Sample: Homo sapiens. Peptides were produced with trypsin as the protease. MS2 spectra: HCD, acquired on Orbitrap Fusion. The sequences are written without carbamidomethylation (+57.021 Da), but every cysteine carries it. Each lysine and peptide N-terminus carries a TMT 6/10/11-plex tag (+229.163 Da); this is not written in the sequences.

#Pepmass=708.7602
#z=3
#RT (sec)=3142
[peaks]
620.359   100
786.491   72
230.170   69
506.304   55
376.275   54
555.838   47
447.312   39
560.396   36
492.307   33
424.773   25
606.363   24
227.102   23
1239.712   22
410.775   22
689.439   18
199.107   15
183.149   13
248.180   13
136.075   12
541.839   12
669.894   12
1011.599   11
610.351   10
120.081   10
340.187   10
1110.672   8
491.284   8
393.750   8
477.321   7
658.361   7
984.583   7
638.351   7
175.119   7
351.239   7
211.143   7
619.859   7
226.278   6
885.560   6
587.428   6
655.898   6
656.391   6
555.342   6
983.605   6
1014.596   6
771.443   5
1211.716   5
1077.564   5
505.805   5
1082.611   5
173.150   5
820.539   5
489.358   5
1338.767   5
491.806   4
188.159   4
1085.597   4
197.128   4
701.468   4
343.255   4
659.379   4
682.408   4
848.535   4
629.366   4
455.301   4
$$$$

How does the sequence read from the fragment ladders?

The precursor has m/z 708.7602 and charge 3+, which gives a neutral mass of 2123.259 Da.

The y ladder begins at 19.018 (water plus a proton) and is read from the C-terminus:
y1 376.275: +357.257 = K(+229.16)
y2 447.312: +71.037 = A
y3 560.396: +113.084 = L/I
y4 689.439: +129.043 = E
y5 786.491: +97.052 = P
y6 885.560: +99.069 = V
y7 1014.596: +129.036 = E
Going from the last y ion to the whole peptide (MH+): 1109.67 = an open gap

Reading the b ions from the N-terminus, with a proton (1.007) as the start:
b1 587.428: +586.421 = K(+229.16) with the terminal +229.16
b2 701.468: +114.040 = N
b3 848.535: +147.067 = F
b4 1011.599: +163.064 = Y
b5 1110.672: +99.073 = V
b6 1239.712: +129.040 = E

Match: KNFYVEVPELAK, calculated mass 2123.260 Da. The masses do not tell L from I, so that choice is not read from the ladders.

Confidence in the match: secure
Ion assignments:
imm F: 120.081
imm Y: 136.075
internal-VP: 197.128
internal-PE-CO: 199.107
internal-PE: 227.102
tag ion: 230.170
internal-PEL: 340.187
b2(2+): 351.239
y1: 376.275
y5(2+): 393.750
b3(2+): 424.773
y2: 447.312
b4(2+): 506.304
b5(2+): 555.838
y3: 560.396
b1: 587.428
b6(2+): 620.359
b7(2+): 669.894
y4: 689.439
b2: 701.468
y5: 786.491
a3: 820.539
b3: 848.535
y6: 885.560
a4: 983.605
b4: 1011.599
y7: 1014.596
b5: 1110.672
a6: 1211.716
b6: 1239.712